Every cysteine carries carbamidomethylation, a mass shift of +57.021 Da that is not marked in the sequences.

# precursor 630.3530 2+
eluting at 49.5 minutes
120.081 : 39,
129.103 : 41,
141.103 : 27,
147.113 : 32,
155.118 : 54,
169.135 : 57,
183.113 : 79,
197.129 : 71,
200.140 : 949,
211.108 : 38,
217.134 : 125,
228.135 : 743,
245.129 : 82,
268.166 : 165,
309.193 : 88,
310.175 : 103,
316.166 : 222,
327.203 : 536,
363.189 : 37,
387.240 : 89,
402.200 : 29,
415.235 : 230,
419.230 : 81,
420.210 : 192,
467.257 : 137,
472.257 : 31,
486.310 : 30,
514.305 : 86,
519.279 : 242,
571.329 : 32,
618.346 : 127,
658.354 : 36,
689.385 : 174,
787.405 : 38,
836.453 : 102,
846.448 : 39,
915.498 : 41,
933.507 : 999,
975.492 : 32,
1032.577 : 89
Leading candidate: NLVPFAVVGSEK, near certain, 99%
Modified residues: none; Molecular formula: C58H94N14O17; Error: -0.5 ppm; Backbone bonds with an ion: 9 of 11; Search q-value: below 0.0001; From protein: Septin-type G domain-containing protein (FUG_LOCUS355997, A0A2H3FXA9); Neutral mass: 1258.691 Da; Residues the ladder does not order: N1-L2, S10-E11
Peak identities:
120.081 : 39 (Imm-F),
129.103 : 41 (y1-H2O+),
141.103 : 27 (?),
147.113 : 32 (y1+),
155.118 : 54 (?),
169.135 : 57 (internal-VP-CO),
183.113 : 79 (?),
197.129 : 71 (internal-VP),
200.140 : 949 (a2+),
211.108 : 38 (b2-NH3+),
217.134 : 125 (internal-PF-CO),
228.135 : 743 (b2+),
245.129 : 82 (internal-PF),
268.166 : 165 (?),
309.193 : 88 (b3-H2O+),
310.175 : 103 (b3-NH3+),
316.166 : 222 (internal-PFA),
327.203 : 536 (b3+),
363.189 : 37 (y3+),
387.240 : 89 (?),
402.200 : 29 (y4-H2O+),
415.235 : 230 (internal-VPFA),
419.230 : 81 (?),
420.210 : 192 (y4+),
467.257 : 137 (y9++),
472.257 : 31 (?),
486.310 : 30 (?),
514.305 : 86 (internal-PFAVV),
519.279 : 242 (y5+),
571.329 : 32 (b5+),
618.346 : 127 (y6+),
658.354 : 36 (?),
689.385 : 174 (y7+),
787.405 : 38 (?),
836.453 : 102 (y8+),
846.448 : 39 (?),
915.498 : 41 (y9-H2O+),
933.507 : 999 (y9+),
975.492 : 32 (?),
1032.577 : 89 (y10+)

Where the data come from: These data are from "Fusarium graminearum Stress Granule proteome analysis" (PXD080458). Origin (species): Fusarium graminearum. Digestion enzyme: trypsin. Acquisition instrument: Q Exactive.